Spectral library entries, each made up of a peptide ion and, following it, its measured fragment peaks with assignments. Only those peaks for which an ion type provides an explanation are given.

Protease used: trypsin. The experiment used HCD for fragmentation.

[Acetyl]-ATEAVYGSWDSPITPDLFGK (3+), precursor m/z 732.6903
159.092 100 immonium W
183.149 28 int(PI-CO)
185.093 27 int(SP)
187.144 31 int(IT-CO)
197.093 32 b2-H2O
199.108 28 int(TP)
204.135 18 y2
211.145 21 int(PI)
213.087 36 int(PD)
215.103 15 b2
215.139 23 int(IT)
231.097 17 int(TE)
326.137 77 b3-H2O
344.146 82 b3
351.204 26 y3
389.145 18 int(SWD)
397.170 33 b4-H2O
415.183 98 b4
514.249 33 b5
676.365 92 y6
777.421 73 y7
987.562 59 y9
1189.611 40 y11
Estimated probability: 99%

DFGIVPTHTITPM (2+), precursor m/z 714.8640
110.072 20 immonium H
120.081 35 immonium F
235.108 46 a2
247.111 100 y2
263.103 44 b2
320.124 80 b3
348.160 13 y3
405.214 15 a4
433.208 16 b4
435.237 9 int(VPTH)
437.216 15 int(PTHT)
453.246 5 int(THTI)
532.287 15 b10-H2O++
550.299 9 int(PTHTI)
651.346 20 int(PTHTIT)
897.458 10 y8
996.517 6 y9
Estimated probability: 99%

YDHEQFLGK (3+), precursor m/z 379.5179
84.045 30 immonium E-H2O
84.081 51 immonium K-NH3
86.097 88 immonium L/I
88.040 7 immonium D
101.071 6 immonium Q
101.108 3 immonium K
102.055 14 immonium E
110.072 47 immonium H
120.081 78 immonium F
129.102 42 y1-H2O
130.086 25 y1-NH3
136.076 100 immonium Y
143.118 4 int(LG-CO)
147.113 31 y1
159.113 19 y3++
171.113 3 int(LG)
186.124 11 y2-H2O
187.108 8 y2-NH3
204.134 47 y2
225.098 6 int(DH-CO)
253.093 22 int(DH)
267.108 5 int(HE)
317.219 16 y3
382.136 6 int(DHE)
416.156 6 b3
429.727 3 y7++
464.289 4 y4
478.730 4 y8-NH3++
487.241 5 y8++
510.195 6 int(DHEQ)
545.202 6 b4
575.320 3 y5-NH3
673.260 4 b5
721.393 4 y6
Estimated probability: 99%

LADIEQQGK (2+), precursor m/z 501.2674
84.045 2 immonium E-H2O
84.081 2 immonium K-NH3
86.097 100 immonium L/I
101.072 2 immonium Q
102.056 1 immonium E
129.102 4 y1-H2O
130.087 2 y1-NH3
147.113 4 y1
157.134 38 a2
159.077 2 int(AD-CO)
185.129 21 b2
187.071 1 int(AD)
201.124 9 int(DI-CO)
204.135 4 y2
229.117 3 int(DI)
240.098 3 int(EQ-H2O)
243.134 2 int(IE)
257.124 3 int(QQ)
258.109 2 int(EQ)
300.156 13 b3
314.182 3 y3-H2O
315.166 5 y3-NH3
332.193 7 y3
358.162 2 int(DIE)
429.198 1 int(ADIE)
442.240 2 y4-H2O
443.227 5 y4-NH3
460.252 5 y4
486.221 1 int(DIEQ)
571.284 4 y5-H2O
589.295 11 y5
702.379 7 y6
800.382 2 y7-NH3
817.405 20 y7
888.443 10 y8
Estimated probability: 99%